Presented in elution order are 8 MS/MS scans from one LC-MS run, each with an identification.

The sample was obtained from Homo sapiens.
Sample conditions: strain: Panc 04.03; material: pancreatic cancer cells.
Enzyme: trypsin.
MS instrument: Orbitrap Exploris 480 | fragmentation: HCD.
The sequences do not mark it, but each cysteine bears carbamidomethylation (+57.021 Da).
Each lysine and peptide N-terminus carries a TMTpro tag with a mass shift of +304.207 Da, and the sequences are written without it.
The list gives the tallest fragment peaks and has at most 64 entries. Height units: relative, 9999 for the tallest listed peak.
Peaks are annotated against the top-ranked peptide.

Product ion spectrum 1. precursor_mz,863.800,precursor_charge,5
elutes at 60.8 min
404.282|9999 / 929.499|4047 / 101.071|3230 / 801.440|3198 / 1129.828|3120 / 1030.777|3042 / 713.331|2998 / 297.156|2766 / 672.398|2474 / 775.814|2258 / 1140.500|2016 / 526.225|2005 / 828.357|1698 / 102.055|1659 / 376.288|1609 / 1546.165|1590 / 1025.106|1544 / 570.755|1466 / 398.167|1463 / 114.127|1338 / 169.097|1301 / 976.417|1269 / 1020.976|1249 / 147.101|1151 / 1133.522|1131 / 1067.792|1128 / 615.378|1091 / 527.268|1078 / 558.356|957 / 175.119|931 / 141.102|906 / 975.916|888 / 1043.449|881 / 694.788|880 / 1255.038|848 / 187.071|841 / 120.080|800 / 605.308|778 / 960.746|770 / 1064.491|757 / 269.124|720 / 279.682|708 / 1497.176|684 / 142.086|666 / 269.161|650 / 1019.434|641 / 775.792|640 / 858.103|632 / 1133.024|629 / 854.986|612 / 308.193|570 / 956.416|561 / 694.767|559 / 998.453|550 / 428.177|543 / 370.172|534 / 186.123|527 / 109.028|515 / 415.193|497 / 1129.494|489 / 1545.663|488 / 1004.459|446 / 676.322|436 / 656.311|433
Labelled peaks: 175.12 -> y1, 527.27 -> y5, 656.31 -> y6, 713.33 -> y7, 828.36 -> y8, 956.42 -> y9, 1043.45 -> y10, 1140.50 -> y11, 570.76 -> y11(2+), 1020.98 -> y20(2+), 1064.49 -> y21(2+), 1133.02 -> y22(2+), 1545.66 -> y28(2+), 1030.78 -> y28(3+), 1129.49 -> y31(3+), 404.28 -> b1, 558.36 -> b3, 615.38 -> b4, 672.40 -> b5, 801.44 -> b6, 929.50 -> b7, 376.29 -> a1, 141.10 -> internal-PA-CO, 169.10 -> internal-PA, 187.07 -> internal-GE, 269.12 -> internal-PNG, 297.16 -> internal-QPA, 398.17 -> internal-PGGGE, 428.18 -> internal-PSQD, 526.23 -> internal-PGGGEQ, 101.07 -> imm(Q), 102.06 -> imm(E), 120.08 -> imm(F), 1133.52 -> y22(2+) isotope, 1546.17 -> y28(2+) isotope
Best match: VPGGGEQPAQPNGWQY[Phospho]HSPSRPGSTAFPSQDGETGGHR
Probability correct: 85%
Protein: Pleckstrin homology domain-containing family A member 6 (PLEKHA6, Q9Y2H5)
Position in protein: 259-296
Species: Homo sapiens
Order not shown by the fragments: P2-G3, P8-Q10, P11-Y16, P19-F27, T34-H37

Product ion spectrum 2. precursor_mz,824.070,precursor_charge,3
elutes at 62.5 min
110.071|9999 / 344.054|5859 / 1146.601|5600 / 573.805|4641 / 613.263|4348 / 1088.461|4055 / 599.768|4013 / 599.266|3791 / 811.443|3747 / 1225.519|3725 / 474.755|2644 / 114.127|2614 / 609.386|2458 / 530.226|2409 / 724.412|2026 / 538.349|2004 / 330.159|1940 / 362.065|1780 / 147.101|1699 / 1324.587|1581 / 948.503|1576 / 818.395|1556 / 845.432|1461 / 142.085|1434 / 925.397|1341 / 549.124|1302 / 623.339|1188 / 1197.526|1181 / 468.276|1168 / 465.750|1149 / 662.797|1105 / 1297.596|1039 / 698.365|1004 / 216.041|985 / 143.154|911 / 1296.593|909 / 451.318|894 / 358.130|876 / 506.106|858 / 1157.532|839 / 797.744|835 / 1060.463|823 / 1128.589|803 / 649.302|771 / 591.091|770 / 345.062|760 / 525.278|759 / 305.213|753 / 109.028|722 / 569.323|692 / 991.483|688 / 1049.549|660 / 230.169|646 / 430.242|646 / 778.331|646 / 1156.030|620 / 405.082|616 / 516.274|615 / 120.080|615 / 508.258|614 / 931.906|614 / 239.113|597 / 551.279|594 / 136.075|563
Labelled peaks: 451.32 -> y1, 538.35 -> y2, 609.39 -> y3, 724.41 -> y4, 811.44 -> y5, 948.50 -> y6, 474.76 -> y6(2+), 1049.55 -> y7, 525.28 -> y7(2+), 1146.60 -> y8, 573.81 -> y8(2+), 623.34 -> y9(2+), 468.28 -> b1, 569.32 -> b2, 698.37 -> b3, 845.43 -> b4, 1088.46 -> b5, 1225.52 -> b6, 613.26 -> b6(2+), 1324.59 -> b7, 662.80 -> b7(2+), 465.75 -> y6-H2O(2+), 516.27 -> y7-H2O(2+), 1128.59 -> y8-H2O, 1060.46 -> a5, 1197.53 -> a6, 1296.59 -> a7, 818.40 -> precursor-NH3(3+), 239.11 -> internal-TH, 110.07 -> imm(H), 120.08 -> imm(F), 136.08 -> imm(Y), 216.04 -> imm(Y(ph)), 305.21 -> whole tag, 1297.60 -> a7 isotope
Best match: YTEFY[Phospho]HVPTHSDASK
Probability correct: 98%
Protein: PDZ and LIM domain protein 5 (PDLIM5, Q96HC4)
Position in protein: 247-261
Species: Homo sapiens
Order not shown by the fragments: none

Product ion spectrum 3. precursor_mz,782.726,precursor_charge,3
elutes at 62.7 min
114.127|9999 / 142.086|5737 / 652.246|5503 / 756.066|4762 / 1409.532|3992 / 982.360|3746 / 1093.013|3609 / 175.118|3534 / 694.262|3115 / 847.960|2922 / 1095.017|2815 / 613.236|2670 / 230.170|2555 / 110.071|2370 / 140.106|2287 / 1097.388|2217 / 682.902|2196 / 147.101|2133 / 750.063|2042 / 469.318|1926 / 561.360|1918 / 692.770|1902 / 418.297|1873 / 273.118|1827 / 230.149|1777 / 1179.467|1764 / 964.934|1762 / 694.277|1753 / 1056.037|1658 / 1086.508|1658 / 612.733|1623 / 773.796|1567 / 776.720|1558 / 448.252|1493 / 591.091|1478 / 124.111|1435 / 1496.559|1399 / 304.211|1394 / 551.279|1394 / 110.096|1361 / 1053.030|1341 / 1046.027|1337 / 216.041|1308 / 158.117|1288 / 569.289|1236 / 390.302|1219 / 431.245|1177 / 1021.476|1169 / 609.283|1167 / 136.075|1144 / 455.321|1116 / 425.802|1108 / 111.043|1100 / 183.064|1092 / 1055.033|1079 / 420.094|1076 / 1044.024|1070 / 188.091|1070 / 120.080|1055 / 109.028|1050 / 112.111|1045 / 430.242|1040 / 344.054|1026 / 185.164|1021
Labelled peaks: 175.12 -> y1, 652.25 -> y4, 982.36 -> y7, 1097.39 -> y8, 1409.53 -> y11, 1496.56 -> y12, 964.93 -> y13(2+), 418.30 -> b1, 425.80 -> b2(2+), 469.32 -> b3(2+), 561.36 -> b5(2+), 682.90 -> b7(2+), 847.96 -> b10(2+), 390.30 -> a1, 750.06 -> precursor-H3PO4(3+), 776.72 -> precursor-H2O(3+), 120.08 -> imm(F), 136.08 -> imm(Y), 216.04 -> imm(Y(ph))
Best match: LKSPSQDNTDSY[Phospho]FR
Probability correct: 99%
Protein: Ras GTPase-activating protein nGAP (RASAL2, Q9UJF2)
Position in protein: 661-674
Species: Homo sapiens
Order not shown by the fragments: P4-S5, N8-D10, S11-F13

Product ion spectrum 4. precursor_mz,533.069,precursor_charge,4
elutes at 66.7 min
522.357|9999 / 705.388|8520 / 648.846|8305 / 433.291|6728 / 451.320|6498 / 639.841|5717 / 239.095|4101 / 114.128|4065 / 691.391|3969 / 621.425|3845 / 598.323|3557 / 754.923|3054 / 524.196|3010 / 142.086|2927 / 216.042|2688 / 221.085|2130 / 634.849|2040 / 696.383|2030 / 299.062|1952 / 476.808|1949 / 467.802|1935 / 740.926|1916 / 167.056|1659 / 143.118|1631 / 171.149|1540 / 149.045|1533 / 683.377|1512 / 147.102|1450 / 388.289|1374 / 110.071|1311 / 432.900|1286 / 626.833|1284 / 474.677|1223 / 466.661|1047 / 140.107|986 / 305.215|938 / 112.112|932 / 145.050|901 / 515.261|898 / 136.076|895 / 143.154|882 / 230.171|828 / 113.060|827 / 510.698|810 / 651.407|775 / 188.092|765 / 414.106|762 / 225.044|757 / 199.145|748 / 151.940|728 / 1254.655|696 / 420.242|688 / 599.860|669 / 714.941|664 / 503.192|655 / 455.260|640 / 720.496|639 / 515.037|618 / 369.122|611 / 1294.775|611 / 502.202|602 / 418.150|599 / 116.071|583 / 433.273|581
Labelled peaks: 451.32 -> y1, 522.36 -> y2, 621.43 -> y3, 720.50 -> y4, 433.27 -> b1, 433.29 -> b2(2+), 476.81 -> b3(2+), 598.32 -> b4(2+), 648.85 -> b5(2+), 705.39 -> b6(2+), 754.92 -> b7(2+), 467.80 -> b3-H2O(2+), 639.84 -> b5-H2O(2+), 696.38 -> b6-H2O(2+), 171.15 -> internal-VV-CO, 199.15 -> internal-VV, 136.08 -> imm(Y), 216.04 -> imm(Y(ph)), 305.22 -> whole tag
Best match: QKSY[Phospho]TLVVAK
Probability correct: 98%
Protein: Band 4.1-like protein 2 (EPB41L2, O43491)
Position in protein: 85-94
Species: Homo sapiens
Order not shown by the fragments: none

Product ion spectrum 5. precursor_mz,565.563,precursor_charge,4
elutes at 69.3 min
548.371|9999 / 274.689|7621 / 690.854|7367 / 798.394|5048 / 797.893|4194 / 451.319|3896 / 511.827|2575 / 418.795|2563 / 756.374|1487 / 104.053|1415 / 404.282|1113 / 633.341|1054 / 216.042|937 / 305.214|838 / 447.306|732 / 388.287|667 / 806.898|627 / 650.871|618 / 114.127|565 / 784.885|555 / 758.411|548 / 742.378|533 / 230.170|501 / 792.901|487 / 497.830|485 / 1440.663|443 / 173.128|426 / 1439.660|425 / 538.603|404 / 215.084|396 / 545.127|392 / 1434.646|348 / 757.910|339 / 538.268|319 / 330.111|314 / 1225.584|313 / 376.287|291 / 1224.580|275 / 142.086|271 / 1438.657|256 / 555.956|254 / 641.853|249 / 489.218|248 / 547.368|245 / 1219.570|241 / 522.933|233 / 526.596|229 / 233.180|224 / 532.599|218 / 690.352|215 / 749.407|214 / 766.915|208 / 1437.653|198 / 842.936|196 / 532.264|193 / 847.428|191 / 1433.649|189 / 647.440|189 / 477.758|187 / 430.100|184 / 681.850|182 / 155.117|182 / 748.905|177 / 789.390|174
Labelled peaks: 451.32 -> y1, 548.37 -> y2, 274.69 -> y2(2+), 647.44 -> y3, 404.28 -> b1, 418.80 -> b2(2+), 447.31 -> b3(2+), 511.83 -> b4(2+), 633.34 -> b5(2+), 690.85 -> b6(2+), 756.37 -> b7(2+), 806.90 -> b8(2+), 1219.57 -> y7-H2O, 681.85 -> b6-H2O(2+), 797.89 -> b8-H2O(2+), 847.43 -> b9-H2O(2+), 376.29 -> a1, 430.10 -> internal-GEY[Phospho], 545.13 -> internal-GEY[Phospho]D, 104.05 -> imm(M), 216.04 -> imm(Y(ph)), 305.21 -> whole tag, 798.39 -> b8-H2O(2+) isotope
Best match: VKGEY[Phospho]DMTVPK
Probability correct: 99%
Protein: Neuroblast differentiation-associated protein AHNAK (AHNAK, Q09666)
Position in protein: 960-970
Species: Homo sapiens
Order not shown by the fragments: none

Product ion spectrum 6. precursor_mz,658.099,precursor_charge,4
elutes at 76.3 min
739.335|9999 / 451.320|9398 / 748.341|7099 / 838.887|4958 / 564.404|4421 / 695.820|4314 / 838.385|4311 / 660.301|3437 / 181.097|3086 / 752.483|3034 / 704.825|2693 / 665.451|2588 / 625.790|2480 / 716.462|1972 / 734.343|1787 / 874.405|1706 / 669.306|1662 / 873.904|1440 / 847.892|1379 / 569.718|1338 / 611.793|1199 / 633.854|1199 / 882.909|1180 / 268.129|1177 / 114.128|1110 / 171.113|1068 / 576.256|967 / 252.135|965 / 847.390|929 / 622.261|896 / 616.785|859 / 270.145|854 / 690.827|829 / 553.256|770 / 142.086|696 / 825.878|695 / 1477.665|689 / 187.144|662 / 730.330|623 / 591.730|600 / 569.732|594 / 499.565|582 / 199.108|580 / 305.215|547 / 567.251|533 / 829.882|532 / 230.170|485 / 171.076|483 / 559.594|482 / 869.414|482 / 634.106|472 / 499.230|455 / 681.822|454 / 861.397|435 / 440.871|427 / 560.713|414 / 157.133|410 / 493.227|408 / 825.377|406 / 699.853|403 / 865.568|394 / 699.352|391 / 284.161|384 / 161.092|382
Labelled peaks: 451.32 -> y1, 564.40 -> y2, 665.45 -> y3, 752.48 -> y4, 865.57 -> y5, 576.26 -> b7(2+), 625.79 -> b8(2+), 669.31 -> b9(2+), 704.83 -> b10(2+), 748.34 -> b11(2+), 847.39 -> b13(2+), 882.91 -> b14(2+), 567.25 -> b7-H2O(2+), 616.79 -> b8-H2O(2+), 660.30 -> b9-H2O(2+), 695.82 -> b10-H2O(2+), 1477.67 -> b11-H2O, 739.34 -> b11-H2O(2+), 838.39 -> b13-H2O(2+), 873.90 -> b14-H2O(2+), 171.11 -> internal-PT-CO, 181.10 -> internal-PT-H2O, 199.11 -> internal-PT, 252.14 -> internal-PTA-H2O, 270.15 -> internal-PTA, 305.22 -> whole tag, 838.89 -> b13-H2O(2+) isotope, 847.89 -> b13(2+) isotope, 874.41 -> b14-H2O(2+) isotope
Best match: SGRDY[Phospho]STVSASPTALSTLK
Probability correct: 99%
Protein: Rho guanine nucleotide exchange factor 5 (ARHGEF5, Q12774)
Position in protein: 652-670
Species: Homo sapiens
Order not shown by the fragments: S1-T7, P12-T13

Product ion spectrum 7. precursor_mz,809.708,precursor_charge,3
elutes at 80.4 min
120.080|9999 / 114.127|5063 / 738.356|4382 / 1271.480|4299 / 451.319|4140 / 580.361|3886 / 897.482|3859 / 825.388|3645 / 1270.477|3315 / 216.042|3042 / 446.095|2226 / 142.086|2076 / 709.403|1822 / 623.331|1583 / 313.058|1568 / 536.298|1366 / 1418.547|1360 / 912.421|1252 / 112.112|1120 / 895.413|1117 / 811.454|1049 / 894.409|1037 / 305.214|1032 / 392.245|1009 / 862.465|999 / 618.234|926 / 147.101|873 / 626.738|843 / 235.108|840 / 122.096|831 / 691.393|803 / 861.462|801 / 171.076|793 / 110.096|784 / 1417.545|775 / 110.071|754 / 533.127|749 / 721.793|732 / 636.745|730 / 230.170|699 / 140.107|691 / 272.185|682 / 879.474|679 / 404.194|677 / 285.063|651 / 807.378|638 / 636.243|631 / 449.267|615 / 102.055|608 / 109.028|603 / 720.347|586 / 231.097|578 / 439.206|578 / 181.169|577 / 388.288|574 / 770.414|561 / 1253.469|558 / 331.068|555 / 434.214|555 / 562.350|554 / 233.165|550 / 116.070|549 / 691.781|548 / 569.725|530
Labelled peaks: 451.32 -> y1, 580.36 -> y2, 709.40 -> y3, 897.48 -> y5, 392.25 -> b1, 449.27 -> b2, 536.30 -> b3, 623.33 -> b4, 738.36 -> b5, 825.39 -> b6, 912.42 -> b7, 1270.48 -> b9, 1417.55 -> b10, 562.35 -> y2-H2O, 691.39 -> y3-H2O, 879.47 -> y5-H2O, 720.35 -> b5-H2O, 807.38 -> b6-H2O, 894.41 -> b7-H2O, 231.10 -> internal-TE, 313.06 -> internal-SY[Phospho]-H2O, 331.07 -> internal-SY[Phospho], 446.10 -> internal-SY[Phospho]D, 533.13 -> internal-DSSY[Phospho], 102.06 -> imm(E), 120.08 -> imm(F), 216.04 -> imm(Y(ph)), 305.21 -> whole tag, 895.41 -> b7-H2O isotope, 1271.48 -> b9 isotope
Best match: SGSSDSSY[Phospho]DFLSTEEK
Probability correct: 99%
Protein: Specifically androgen-regulated gene protein (SARG, Q9BW04)
Position in protein: 33-48
Species: Homo sapiens
Order not shown by the fragments: Y8-D9, S12-T13

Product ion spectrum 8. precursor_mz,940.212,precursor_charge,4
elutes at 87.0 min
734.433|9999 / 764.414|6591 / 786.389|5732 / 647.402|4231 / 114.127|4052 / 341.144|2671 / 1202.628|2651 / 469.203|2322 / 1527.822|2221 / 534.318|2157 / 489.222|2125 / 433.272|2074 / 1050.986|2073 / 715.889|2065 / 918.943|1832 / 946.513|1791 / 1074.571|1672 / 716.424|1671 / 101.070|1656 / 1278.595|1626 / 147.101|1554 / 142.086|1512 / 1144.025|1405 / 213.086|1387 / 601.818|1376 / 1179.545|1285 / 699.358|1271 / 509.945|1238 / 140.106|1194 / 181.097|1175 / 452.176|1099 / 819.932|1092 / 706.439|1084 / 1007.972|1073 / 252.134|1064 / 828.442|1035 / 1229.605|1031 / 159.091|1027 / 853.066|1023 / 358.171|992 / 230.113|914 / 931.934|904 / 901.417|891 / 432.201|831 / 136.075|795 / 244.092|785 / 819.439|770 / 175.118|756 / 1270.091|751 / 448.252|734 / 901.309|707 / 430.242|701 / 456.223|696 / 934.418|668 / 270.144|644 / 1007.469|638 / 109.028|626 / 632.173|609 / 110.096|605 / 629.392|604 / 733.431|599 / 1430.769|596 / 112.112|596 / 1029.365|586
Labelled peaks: 175.12 -> y1, 432.20 -> y3, 489.22 -> y4, 699.36 -> y6, 786.39 -> y7, 901.42 -> y8, 1430.77 -> y10, 715.89 -> y10(2+), 1527.82 -> y11, 764.41 -> y11(2+), 509.95 -> y11(3+), 828.44 -> y12(2+), 1007.47 -> y14(2+), 1050.99 -> y15(2+), 1144.03 -> y16(2+), 1179.55 -> y17(2+), 1278.60 -> y19(2+), 433.27 -> b1, 534.32 -> b2, 647.40 -> b3, 734.43 -> b4, 946.51 -> b6, 1074.57 -> b7, 1202.63 -> b8, 819.44 -> y12-H2O(2+), 819.93 -> y12-NH3(2+), 1270.09 -> y19-NH3(2+), 629.39 -> b3-H2O, 716.42 -> b4-H2O, 706.44 -> a4, 213.09 -> internal-PD, 244.09 -> internal-DQ, 252.13 -> internal-PTA-H2O, 270.14 -> internal-PTA, 341.14 -> internal-PDQ, 456.22 -> internal-PTAW, 469.20 -> internal-PDQQ, 632.17 -> internal-WSY[Phospho]D, 101.07 -> imm(Q), 136.08 -> imm(Y), 159.09 -> imm(W), 1007.97 -> y14(2+) isotope
Best match: QTLSPDQQPTAWSY[Phospho]DQPPKDSPLGPCR
Probability correct: 99%
Protein: Phosphatidylinositol 3,4,5-trisphosphate 5-phosphatase 1 (INPP5D, Q92835)
Position in protein: 931-957
Species: Homo sapiens
Order not shown by the fragments: P5-D6, P9-T10, Y14-D15, P18-K19, P22-L23, P25-C26